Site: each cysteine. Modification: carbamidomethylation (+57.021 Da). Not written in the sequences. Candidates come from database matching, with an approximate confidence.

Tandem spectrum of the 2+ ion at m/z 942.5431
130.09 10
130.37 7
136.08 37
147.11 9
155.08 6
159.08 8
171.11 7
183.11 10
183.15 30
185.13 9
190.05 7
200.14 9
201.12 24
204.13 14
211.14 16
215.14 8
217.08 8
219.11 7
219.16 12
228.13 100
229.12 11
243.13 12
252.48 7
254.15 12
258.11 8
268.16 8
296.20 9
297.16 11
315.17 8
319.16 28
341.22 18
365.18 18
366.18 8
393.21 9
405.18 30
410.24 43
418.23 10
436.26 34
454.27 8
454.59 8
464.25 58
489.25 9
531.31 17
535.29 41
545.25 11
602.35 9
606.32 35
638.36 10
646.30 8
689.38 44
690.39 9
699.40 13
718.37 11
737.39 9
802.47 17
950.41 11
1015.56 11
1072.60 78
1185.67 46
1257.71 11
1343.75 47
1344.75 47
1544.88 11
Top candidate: INLSLSALGNVISALVDGK
How sure: 99%
Formula: C83H146N22O27
Calculated mass: 1883.0728 Da
Matched intensity: 53%
Bond coverage: 13 of 18
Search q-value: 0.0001
Order not shown by the fragments: I1-N2, S4-L5, S6-A7, G9-V11
Ion assignments: y1-NH3 = 130.09, y1 = 147.11, int(SA) = 159.08, int(LG) = 171.11, int(LS-H2O) = 183.11, int(AL) = 185.13, a2 = 200.14, int(LS) = 201.12, y2 = 204.13, b2 = 228.13, int(NLS-H2O) = 297.16, int(NLS) = 315.17, y3 = 319.16, b3 = 341.22, b4-H2O = 410.24, y4 = 418.23, y5 = 531.31, y6 = 602.35, y7 = 689.38, b7 = 699.40, y8 = 802.47, y11 = 1072.60, y12 = 1185.67, y14 = 1343.75, y14 iso1 = 1344.75

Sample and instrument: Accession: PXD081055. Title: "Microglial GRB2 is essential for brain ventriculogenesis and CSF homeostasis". Derived from Mus musculus. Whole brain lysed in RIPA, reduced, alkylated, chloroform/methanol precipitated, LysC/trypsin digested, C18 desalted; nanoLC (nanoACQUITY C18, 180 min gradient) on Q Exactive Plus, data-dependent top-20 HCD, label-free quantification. Sample details: material: whole brain; genotype: wild type (Grb2 fl/fl control). Digestion enzyme: trypsin. Mass spectrometer: Q Exactive Plus. Fragmentation method: HCD.